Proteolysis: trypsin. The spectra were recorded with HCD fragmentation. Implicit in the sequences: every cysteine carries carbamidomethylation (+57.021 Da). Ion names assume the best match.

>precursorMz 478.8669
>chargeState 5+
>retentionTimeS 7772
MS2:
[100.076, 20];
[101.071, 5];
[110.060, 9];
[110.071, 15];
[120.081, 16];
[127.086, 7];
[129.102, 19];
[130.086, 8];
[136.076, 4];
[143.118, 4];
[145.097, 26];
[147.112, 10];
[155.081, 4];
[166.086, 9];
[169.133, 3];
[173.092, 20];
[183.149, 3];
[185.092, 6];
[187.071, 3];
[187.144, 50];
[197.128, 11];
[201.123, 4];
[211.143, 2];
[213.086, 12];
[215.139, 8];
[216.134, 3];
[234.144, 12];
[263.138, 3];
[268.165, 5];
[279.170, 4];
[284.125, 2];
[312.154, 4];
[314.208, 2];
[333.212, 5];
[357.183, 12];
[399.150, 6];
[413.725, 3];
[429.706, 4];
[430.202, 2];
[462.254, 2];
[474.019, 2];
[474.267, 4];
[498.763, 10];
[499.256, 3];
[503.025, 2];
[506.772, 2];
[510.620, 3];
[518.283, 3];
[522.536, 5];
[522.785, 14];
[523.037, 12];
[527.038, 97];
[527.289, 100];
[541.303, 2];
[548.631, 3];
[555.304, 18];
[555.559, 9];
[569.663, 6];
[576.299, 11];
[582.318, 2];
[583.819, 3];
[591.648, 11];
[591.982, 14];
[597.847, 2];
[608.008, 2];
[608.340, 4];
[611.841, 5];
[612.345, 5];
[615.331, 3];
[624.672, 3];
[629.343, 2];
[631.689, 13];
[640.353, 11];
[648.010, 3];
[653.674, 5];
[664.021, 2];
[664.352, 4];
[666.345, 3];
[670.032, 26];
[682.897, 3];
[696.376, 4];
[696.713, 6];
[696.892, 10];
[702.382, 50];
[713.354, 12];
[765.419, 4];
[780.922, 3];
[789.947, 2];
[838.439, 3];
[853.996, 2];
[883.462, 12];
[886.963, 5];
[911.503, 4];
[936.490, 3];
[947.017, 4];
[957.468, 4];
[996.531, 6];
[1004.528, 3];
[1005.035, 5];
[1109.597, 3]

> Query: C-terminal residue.
K, lysine.

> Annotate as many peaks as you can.
110.071 is immonium H, 129.102 is y1-18, 130.086 is y1-17, 145.097 is a2, 147.112 is y1, 155.081 is b2-18, 173.092 is b2, 216.134 is y2-18, 234.144 is y2, 268.165 is b3-18, 284.125 is internal PDA, 333.212 is y3, 357.183 is y6^2, 399.150 is internal PDAD, 413.725 is y7^2, 462.254 is y4, 569.663 is y15^3, 576.299 is y5, 582.318 is y11-17^2, 608.008 is y16^3, 608.340 is y16^3 13C, 631.689 is y17^3, 670.032 is y18^3, 702.382 is y19^3, 713.354 is y6, 789.947 is y14^2, 853.996 is y15^2, 883.462 is y8, 911.503 is y16^2, 947.017 is y17^2, 996.531 is y9, 1004.528 is y18^2, 1005.035 is y18^2 13C, 1109.597 is y20^2

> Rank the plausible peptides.
ATLPDADKERLAILGIHNEVSK
Confidence: 99%
Other possibilities: none in contention

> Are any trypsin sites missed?
2: after K8 and R10.